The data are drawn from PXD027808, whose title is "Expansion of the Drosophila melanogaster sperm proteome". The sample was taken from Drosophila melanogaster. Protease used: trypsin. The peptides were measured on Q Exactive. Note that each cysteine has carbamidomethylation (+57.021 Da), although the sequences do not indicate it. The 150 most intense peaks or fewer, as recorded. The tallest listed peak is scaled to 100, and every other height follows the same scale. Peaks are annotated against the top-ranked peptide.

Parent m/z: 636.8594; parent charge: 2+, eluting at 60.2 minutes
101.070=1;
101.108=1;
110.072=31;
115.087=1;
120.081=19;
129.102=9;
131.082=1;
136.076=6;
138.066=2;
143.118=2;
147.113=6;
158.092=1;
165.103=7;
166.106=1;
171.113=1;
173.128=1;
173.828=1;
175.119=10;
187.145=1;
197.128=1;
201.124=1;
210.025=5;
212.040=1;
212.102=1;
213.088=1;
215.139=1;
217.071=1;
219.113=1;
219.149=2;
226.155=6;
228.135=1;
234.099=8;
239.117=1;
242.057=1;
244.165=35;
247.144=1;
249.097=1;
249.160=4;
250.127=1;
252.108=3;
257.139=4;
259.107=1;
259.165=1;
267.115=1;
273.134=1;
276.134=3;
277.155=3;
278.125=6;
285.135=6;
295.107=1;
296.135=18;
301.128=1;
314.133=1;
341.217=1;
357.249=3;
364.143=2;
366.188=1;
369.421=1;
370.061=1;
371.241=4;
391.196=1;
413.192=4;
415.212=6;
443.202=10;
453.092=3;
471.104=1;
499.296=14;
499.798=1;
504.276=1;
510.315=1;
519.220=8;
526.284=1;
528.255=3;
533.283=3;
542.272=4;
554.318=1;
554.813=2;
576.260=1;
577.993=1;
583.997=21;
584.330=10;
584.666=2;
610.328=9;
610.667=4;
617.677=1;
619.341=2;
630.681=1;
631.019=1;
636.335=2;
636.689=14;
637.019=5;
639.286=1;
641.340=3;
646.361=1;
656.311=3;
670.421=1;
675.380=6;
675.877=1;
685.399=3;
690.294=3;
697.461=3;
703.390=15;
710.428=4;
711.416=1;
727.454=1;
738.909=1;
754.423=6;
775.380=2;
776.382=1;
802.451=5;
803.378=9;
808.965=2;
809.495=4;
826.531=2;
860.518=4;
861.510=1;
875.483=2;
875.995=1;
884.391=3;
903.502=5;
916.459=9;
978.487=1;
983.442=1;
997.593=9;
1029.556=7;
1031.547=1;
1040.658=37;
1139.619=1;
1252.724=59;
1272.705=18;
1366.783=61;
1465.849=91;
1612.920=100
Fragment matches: Q immonium = 101.070, K immonium = 101.108, H immonium = 110.072, F immonium = 120.081, y1-H2O+ = 129.102, Y immonium = 136.076, y1+ = 147.113, y2-H2O+ = 226.155, y2+ = 244.165, b2-NH3+ = 259.107, b2+ = 276.134, internal NII = 341.217, y3+ = 357.249, internal YNI = 391.196, b3+ = 413.192, y8++ = 499.296, y8++ iso1 = 499.798, internal HYNI = 528.255, y9-NH3++ = 554.813, b4+ = 576.260, b5+ = 690.294, y6+ = 697.461, b6+ = 803.378, y7+ = 860.518, b7+ = 916.459, y8+ = 997.593, b8+ = 1029.556, parent+ = 1272.705
Putative peptide: FQHYNIILPK
Posterior probability: 99%
Formula: C62H93N15O14; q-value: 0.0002; Source protein: Sex-regulated protein janus-B (ocn, Q9Y170); Position in protein: 132-141; Species: Drosophila melanogaster; Neutral mass: 1271.704 Da; Order taken from the database: F1-Q2
Likely also present: GTHFVNPDTIVTVRPVR, 3+, precursor 636.69. Ions: y1+ = 175.119, b3+ = 296.135, y3+ = 371.241, b4+ = 443.202, b5+ = 542.272, b6+ = 656.311, y6+ = 727.454, y7+ = 826.531, y9+ = 1040.658, y12+ = 1366.783, y13+ = 1465.849, y14+ = 1612.920